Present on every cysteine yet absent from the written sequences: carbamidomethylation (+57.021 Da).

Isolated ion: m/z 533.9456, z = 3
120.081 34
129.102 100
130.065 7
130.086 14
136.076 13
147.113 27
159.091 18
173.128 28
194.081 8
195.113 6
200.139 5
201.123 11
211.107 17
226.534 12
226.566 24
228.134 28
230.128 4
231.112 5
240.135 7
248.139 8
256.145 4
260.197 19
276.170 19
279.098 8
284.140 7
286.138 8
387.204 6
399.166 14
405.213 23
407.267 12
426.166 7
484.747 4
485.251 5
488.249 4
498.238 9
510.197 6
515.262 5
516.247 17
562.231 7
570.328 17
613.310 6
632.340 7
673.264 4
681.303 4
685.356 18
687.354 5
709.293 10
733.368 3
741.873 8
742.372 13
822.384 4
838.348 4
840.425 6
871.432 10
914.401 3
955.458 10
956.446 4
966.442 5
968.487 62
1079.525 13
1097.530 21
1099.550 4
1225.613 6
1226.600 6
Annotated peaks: y1 +K at 147.113; y2 +I at 260.197; y3 +F at 407.267; y4 +Y at 570.328; y5 +D at 685.356; y6 +W at 871.432; y7 +P at 968.487; y7^2 at 484.747; y8 +E at 1097.530; y9 +K at 1225.613; y9^2 at 613.310; b2 +VQ at 228.134; b5 +FKE at 632.340; y1-18 at 129.102; y1-17 at 130.086; y8-18 at 1079.525; y11-18^2 at 741.873; y11-17^2 at 742.372; b2-17 at 211.107; a2 at 200.139; int. PW-28 at 256.145; int. FK at 276.170; int. DY at 279.098; int. PW at 284.140; int. FKE-18 at 387.204; int. PWD at 399.166; int. FKE at 405.213; int. DYF at 426.166; int. PWDY at 562.231; int. PWDYF at 709.293; int. PWDYFI at 822.384; immonium F at 120.081; immonium Y at 136.076; immonium W at 159.091
Leading candidate: VQFKEPWDYFIK 99%
Chemical formula: C80H110N16O19
Calculated mass: 1598.8133 Da
Error: +1.0 ppm
Explained intensity: 71%
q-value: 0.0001

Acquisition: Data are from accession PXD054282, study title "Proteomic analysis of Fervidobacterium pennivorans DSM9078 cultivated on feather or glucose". Sample from Fervidobacterium pennivorans DSM 9078. Experimental condition: strain: DSM 9078; genome: CP003260. Digestion of the proteins employed trypsin. Acquisition was done on Orbitrap Exploris 480.